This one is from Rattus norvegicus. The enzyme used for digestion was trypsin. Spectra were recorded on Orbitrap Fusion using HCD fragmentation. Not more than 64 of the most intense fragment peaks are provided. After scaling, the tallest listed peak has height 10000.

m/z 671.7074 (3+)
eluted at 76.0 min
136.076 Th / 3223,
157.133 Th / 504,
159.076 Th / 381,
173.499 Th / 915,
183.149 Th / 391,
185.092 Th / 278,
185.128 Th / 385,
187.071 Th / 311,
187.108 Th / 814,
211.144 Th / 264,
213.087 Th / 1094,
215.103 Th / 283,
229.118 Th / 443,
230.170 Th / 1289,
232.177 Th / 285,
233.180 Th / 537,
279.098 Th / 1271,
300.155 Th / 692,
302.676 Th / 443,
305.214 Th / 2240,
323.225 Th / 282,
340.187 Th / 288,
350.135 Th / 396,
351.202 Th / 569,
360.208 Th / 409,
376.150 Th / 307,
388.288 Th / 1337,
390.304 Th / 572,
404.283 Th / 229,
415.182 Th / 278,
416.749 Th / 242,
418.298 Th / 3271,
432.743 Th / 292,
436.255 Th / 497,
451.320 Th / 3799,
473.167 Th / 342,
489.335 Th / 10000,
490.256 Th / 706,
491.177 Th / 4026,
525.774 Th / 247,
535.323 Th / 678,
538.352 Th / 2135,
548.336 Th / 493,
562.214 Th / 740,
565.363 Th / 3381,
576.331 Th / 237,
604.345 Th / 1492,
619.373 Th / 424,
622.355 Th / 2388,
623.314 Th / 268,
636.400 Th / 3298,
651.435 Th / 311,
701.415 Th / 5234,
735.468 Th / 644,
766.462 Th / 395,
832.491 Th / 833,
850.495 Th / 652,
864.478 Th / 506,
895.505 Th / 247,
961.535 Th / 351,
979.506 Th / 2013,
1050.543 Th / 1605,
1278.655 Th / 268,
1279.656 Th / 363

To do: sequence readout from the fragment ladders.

The precursor m/z of 671.7074 at charge 3+ translates to a neutral mass of 2012.100 Da.

y ions in order from the C-terminus, measured from water plus a proton (19.018):
y1 451.320: +432.302 = K(+304.21)
y2 565.363: +114.043 = N
y3 636.400: +71.037 = A
y4 735.468: +99.068 = V
y5 850.495: +115.027 = D
Delta mass, final y ion to intact peptide (MH+): 1162.61 = an open gap

The b series goes from the N-terminus, and its starting value is a proton (1.007):
b1 418.298: +417.291 = L/I with the terminal +304.21
b2 489.335: +71.037 = A
b4 701.415: +212.080 = a gap, perhaps D + P
b5 864.478: +163.063 = Y
b6 979.506: +115.028 = D
b7 1050.543: +71.037 = A
b9 1278.655: +228.112 = a gap, perhaps D + L/I, or E + V, or M + P

Between the cleavages of b 1050.543 and y 850.495, by the precursor mass: 113.08 = L/I

Together the steps give [+304.2071]-LA[212.080 Da]YDALDVANK[+304.2071], with each open stretch written as its mass. Mass does not tell L from I, so L stands for either.

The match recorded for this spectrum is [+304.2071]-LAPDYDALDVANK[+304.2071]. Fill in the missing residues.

The gap of 212.080 is PD, calculated 212.080.
The peptide's calculated mass is 2012.108 Da.

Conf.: high, 99%
Ions assigned: immonium Y (136.076) | AL-CO internal (157.133) | DA-CO internal (159.076) | PD-CO internal (185.092) | AL internal (185.128) | DA internal (187.071) | DV-CO internal (187.108) | PD internal (213.087) | DV internal (215.103) | LD internal (229.118) | DY internal (279.098) | DAL internal (300.155) | cleaved tag (305.214) | YDA internal (350.135) | PDY internal (376.150) | a1 (390.304) | DALD internal (415.182) | y5-H2O²⁺ (416.749) | b1 (418.298) | y1 (451.320) | b2 (489.335) | PDYD internal (491.177) | y2-NH3 (548.336) | PDYDA internal (562.214) | y2 (565.363) | y3-NH3 (619.373) | y3 (636.400) | b4 (701.415) | y4 (735.468) | y5-H2O (832.491) | y5 (850.495) | b5 (864.478) | b6 (979.506) | b7 (1050.543) | b9 (1278.655) | b9+i (1279.656)